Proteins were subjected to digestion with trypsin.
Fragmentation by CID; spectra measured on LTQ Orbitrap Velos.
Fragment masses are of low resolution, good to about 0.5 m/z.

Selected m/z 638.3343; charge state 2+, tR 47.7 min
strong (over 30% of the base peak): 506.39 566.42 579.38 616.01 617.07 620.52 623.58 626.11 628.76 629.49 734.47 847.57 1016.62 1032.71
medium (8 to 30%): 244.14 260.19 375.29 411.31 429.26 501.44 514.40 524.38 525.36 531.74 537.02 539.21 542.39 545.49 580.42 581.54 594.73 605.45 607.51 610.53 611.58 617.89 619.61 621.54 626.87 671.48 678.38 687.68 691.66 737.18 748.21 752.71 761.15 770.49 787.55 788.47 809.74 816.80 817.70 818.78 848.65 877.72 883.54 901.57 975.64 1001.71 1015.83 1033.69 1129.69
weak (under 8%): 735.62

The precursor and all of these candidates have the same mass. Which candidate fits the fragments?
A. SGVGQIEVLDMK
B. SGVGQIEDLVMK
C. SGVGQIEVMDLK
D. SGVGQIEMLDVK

Chosen: C (SGVGQIEVMDLK).

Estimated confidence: 0.99
Fragment annotation:
b3: 244.14
y2: 260.19
y3: 375.29
b5-H2O: 411.31
b5: 429.26
y4: 506.39
a6: 514.40
b6-H2O: 524.38
b6-NH3: 525.36
b6: 542.39
y10²⁺: 566.42
y5: 605.45
precursor-H2O²⁺: 629.49
b7: 671.48
y6: 734.47
y6 iso1: 735.62
b8: 770.49
y7: 847.57
y7 iso1: 848.65
b9-H2O: 883.54
b9: 901.57
y8: 975.64
b10: 1016.62
y9: 1032.71
y9 iso1: 1033.69
b11: 1129.69